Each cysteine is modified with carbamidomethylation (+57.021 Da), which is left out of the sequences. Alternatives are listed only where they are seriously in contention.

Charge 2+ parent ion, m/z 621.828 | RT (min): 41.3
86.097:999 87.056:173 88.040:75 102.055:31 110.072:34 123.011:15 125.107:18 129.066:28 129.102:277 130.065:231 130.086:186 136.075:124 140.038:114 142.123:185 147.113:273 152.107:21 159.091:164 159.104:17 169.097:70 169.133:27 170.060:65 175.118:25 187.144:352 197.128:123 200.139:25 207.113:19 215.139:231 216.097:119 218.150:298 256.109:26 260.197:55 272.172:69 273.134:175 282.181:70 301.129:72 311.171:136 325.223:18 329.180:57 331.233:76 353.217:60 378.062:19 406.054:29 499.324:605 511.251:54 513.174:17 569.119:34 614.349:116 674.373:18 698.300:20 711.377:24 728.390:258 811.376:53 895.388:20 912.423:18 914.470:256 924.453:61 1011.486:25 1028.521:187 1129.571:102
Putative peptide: ITNWNDPAIAK 99%
Modified residues: none; Formula: C56H87N15O17; Bonds covered: 9 of 10; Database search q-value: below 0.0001
Assigned peaks: 86.097: imm(L/I); 87.056: imm(N); 88.040: imm(D); 129.102: y1-H2O; 130.086: y1-NH3; 147.113: y1; 159.091: imm(W); 169.097: PA internal; 187.144: a2; 197.128: b2-H2O; 200.139: y2-H2O; 215.139: b2; 216.097: TN internal; 218.150: y2; 273.134: NW-CO internal; 282.181: PAI internal; 301.129: NW internal; 311.171: b3-H2O; 329.180: b3; 331.233: y3; 353.217: PAIA internal; 499.324: y5; 614.349: y6; 711.377: y7-NH3; 728.390: y7; 895.388: b8-NH3; 912.423: b8; 914.470: y8; 1011.486: y9-NH3; 1028.521: y9; 1129.571: y10

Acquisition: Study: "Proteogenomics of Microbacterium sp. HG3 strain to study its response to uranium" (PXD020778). This one is from Microbacterium sp. The sample: strain: HG3. Enzyme used for proteolysis: trypsin. MS used: Q Exactive HF.